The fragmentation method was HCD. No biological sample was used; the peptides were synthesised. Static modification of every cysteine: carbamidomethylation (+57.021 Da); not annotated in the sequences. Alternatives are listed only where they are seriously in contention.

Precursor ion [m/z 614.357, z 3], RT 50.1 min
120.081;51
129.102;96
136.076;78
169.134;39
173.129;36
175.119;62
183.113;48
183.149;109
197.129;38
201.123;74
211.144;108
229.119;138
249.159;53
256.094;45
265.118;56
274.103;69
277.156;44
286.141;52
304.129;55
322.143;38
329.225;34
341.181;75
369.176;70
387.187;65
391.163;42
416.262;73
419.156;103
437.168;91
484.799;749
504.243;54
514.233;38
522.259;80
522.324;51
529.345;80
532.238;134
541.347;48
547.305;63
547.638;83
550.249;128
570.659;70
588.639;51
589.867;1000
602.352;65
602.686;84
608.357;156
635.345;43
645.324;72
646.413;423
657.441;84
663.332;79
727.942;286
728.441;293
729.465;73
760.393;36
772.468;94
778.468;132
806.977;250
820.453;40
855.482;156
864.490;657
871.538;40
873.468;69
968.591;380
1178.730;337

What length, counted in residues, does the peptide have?
A total of 16 residues.

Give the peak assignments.
y1 +R = 175.119, y3 +IQ = 416.262, y4 +I = 529.345, y5 +K = 657.441, y5 2+ = 329.225, y6 +D = 772.468, y7 +V = 871.538, y8 +P = 968.591, y8 2+ = 484.799, y10 +PL = 1178.730, y10 2+ = 589.867, y11 2+ +L = 646.413, y12 2+ +Y = 727.942, y13 2+ +T = 778.468, y14 2+ +G = 806.977, y15 2+ +D = 864.490, b2 +LD = 229.119, b3 +G = 286.141, b4 +T = 387.187, b5 +Y = 550.249, b6 +L = 663.332, b7 +P = 760.393, b8 +L = 873.468, y15-H2O 2+ = 855.482, b4-H2O = 369.176, b5-H2O = 532.238, b6-H2O = 645.324, a2 = 201.123, a5 = 522.259, a6 = 635.345, p-H2O 3+ = 608.357, int PV-CO = 169.134, int LP-CO = 183.149, int PV = 197.129, int LP = 211.144, int YL-CO = 249.159, int DGT-H2O = 256.094, int TY = 265.118, int DGT = 274.103, int YL = 277.156, int GTY-H2O = 304.129, int GTY = 322.143, int DGTY = 437.168, imm. Y = 136.076, y12 2+ isotope = 728.441

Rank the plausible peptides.
  LDGTYLPLPVDKIIQR | 0.99